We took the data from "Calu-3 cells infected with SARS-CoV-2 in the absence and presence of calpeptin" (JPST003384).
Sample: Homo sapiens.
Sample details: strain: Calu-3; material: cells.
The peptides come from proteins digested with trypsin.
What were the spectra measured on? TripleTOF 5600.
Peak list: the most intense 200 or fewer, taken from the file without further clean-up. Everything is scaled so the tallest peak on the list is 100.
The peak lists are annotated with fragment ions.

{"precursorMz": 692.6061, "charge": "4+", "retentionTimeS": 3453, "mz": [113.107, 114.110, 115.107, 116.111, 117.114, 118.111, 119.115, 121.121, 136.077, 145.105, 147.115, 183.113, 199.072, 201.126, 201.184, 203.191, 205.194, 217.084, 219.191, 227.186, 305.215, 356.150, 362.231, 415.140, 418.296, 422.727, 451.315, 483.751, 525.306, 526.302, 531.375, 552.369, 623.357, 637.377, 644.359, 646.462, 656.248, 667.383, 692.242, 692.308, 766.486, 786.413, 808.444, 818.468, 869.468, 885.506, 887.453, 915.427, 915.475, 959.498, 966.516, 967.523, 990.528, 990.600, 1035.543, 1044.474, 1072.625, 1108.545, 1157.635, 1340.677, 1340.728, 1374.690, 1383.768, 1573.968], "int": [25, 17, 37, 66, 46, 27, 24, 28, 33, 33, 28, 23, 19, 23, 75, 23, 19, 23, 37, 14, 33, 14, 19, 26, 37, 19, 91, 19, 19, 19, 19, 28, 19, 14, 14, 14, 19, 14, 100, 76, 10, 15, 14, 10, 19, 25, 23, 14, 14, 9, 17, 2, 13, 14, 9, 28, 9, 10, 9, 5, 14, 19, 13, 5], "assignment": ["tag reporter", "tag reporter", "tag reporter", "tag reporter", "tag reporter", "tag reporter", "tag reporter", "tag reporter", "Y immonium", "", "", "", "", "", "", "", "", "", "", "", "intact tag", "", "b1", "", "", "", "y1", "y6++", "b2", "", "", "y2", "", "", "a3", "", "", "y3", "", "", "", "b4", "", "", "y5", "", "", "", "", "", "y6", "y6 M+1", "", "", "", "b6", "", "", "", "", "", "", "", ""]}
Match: (itraq8)-GYFNEELSEILSDPSDDTK(itraq8) (prob. 90%)
Theoretical neutral mass: 2766.3697 Da
Precursor mass error: +9.2 ppm
Bond coverage: 9 of 18
Protein match: Desmoplakin (DSP, P15924)
Protein positions: 2395-2413
Species: Homo sapiens
Measured neutral mass: 2766.395 Da